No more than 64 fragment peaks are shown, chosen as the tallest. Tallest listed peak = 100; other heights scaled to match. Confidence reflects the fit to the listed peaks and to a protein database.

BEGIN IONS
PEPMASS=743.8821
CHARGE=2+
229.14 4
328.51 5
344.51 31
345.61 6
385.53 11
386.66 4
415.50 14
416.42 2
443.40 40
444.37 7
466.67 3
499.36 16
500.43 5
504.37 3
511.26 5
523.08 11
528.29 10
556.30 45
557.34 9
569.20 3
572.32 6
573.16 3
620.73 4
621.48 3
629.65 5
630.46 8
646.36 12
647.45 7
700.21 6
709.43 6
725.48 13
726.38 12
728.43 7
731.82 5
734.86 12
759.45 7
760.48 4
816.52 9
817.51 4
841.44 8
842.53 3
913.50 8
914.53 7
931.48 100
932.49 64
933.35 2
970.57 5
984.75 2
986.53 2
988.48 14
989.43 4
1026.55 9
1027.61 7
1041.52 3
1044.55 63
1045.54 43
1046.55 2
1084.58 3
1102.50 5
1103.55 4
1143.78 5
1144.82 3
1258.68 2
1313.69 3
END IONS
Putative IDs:
#1 DLDVLN(deam)GLM(ox)NPIR: 0.95
Error: -0.1 ppm | Matched intensity: 75% | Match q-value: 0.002 | Protein's organism: Synechocystis sp.
Annotated peaks: 931.48 y8, 932.49 y8+i, 1044.55 y9, 556.30 b5, 1045.54 y9+i, 443.40 b4, 499.36 y4, 988.48 b9, 734.86 prec-H2O^2, 646.36 y5, 523.08 y9^2, 528.29 a5, 816.52 y7, 557.34 b5+i, 1026.55 y9-H2O, 841.44 b8, 913.50 y8-H2O, 728.43 b7, 759.45 y6, 444.37 b4+i, 572.32 y10^2, 970.57 b9-H2O, 1102.50 b10, 500.43 y4+i, 1143.78 y10, 989.43 b9+i, 760.48 y6+i, 817.51 y7+i, 1103.55 b10+i, 229.14 b2, 842.53 b8+i, 1084.58 b10-H2O, 1144.82 y10+i, 1258.68 y11

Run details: Source species: Synechocystis sp. PCC 6803. Proteins were digested with trypsin. The spectra were recorded on LTQ Orbitrap Velos. Fragment tolerance: 0.5 m/z.